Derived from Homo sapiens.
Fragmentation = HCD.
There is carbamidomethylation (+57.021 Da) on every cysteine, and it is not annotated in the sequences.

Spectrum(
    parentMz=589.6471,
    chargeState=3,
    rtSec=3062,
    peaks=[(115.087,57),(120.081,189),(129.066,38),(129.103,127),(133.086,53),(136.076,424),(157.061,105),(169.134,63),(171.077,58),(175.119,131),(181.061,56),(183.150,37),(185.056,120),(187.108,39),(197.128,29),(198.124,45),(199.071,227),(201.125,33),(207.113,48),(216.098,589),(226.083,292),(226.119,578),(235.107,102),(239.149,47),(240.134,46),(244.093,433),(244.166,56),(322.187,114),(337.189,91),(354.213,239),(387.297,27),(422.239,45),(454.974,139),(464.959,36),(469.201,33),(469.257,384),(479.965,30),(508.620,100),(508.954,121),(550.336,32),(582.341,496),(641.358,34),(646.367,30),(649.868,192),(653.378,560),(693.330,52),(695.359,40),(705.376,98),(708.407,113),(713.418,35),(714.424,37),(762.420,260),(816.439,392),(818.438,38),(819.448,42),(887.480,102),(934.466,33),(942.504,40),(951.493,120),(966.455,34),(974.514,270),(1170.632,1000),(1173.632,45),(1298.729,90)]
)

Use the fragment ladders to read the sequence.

Precursor record: m/z 589.6471 | charge 3+ | neutral mass 1765.919 Da.

y ladder, read from the C-terminal end, beginning with water plus a proton (19.018):
y1 175.119: +156.101 = R
y2 322.187: +147.068 = F
y3 469.257: +147.070 = F
y4 582.341: +113.084 = L/I
y5 653.378: +71.037 = A
y6 816.439: +163.061 = Y
y7 887.480: +71.041 = A
y8 974.514: +87.034 = S
y10 1170.632: +196.118 = a gap that could be P + V
y11 1298.729: +128.097 = K
What remains between the final y ion and the whole peptide (MH+)? 468.20 = unidentified residues

b fragments, read from the N-terminus, starting with one proton (1.007):
b2 244.093: +243.086 = a gap that could be D + Q, or E + N, or G + W
b4 469.201: +225.108 = a gap that could be P + Q
b? 951.493: +482.292 = unidentified residues

Partial sequence: <243.086><225.108>K<196.118>SAYALFFR. Leu and Ile weigh the same, so both are written L.

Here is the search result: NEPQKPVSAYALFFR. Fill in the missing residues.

The gap of 243.086 is NE, calculated 243.086.
The gap of 225.108 is PQ, calculated 225.111.
The gap of 196.118 is PV, calculated 196.121.
Its calculated mass is 1765.915 Da, and the precursor gives 1765.919.

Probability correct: 99%
Peak assignments:
y(10) 1170.632
a(2) 216.098
PQ internal 226.119
y(5) 653.378
y(4) 582.341
b(2) 244.093
immonium Y 136.076
y(6) 816.439
y(3) 469.257
b(2)-H2O 226.083
y(8) 974.514
y(13)(2+) 762.420
PQK internal 354.213
y(11)(2+) 649.868
immonium F 120.081
y(1) 175.119
y(13)(3+) iso1 508.954
b(9) 951.493
y(2) 322.187
y(7) 887.480
AY internal 235.107
y(13)(3+) 508.620
y(11) 1298.729
PV-CO internal 169.134
AY-CO internal 207.113
PQ-CO internal 198.124
VS internal 187.108
y(14)-NH3(2+) 818.438
y(11)-NH3(2+) 641.358
b(4) 469.201
b(9)-NH3 934.466
PQKPV internal 550.336
PV internal 197.128